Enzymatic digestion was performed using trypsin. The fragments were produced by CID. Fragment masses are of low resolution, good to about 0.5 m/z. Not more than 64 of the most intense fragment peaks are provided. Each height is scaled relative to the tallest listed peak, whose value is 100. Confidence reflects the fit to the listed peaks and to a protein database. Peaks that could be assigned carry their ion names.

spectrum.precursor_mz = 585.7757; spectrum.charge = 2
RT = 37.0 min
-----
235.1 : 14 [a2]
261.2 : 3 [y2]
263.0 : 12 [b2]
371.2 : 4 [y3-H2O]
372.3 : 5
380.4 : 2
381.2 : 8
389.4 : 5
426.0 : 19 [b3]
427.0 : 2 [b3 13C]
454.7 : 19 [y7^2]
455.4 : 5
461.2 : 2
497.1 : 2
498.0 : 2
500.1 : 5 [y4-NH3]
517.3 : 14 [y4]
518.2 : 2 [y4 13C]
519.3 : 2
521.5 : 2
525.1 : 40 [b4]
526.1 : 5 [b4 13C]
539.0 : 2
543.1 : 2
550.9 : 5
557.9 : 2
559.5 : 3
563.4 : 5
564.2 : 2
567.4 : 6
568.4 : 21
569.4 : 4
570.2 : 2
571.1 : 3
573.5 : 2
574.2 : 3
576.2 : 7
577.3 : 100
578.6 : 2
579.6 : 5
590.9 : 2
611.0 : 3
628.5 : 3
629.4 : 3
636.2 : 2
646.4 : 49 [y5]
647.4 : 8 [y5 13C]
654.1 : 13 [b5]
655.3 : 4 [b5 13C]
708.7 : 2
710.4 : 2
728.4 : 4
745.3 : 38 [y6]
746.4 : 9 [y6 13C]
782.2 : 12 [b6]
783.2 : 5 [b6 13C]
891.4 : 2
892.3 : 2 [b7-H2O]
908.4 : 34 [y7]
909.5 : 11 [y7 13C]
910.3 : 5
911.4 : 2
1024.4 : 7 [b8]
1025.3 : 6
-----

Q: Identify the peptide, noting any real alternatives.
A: DFYVEQQNK - 0.99

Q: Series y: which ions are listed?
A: y2, y4, y5, y6 and y7.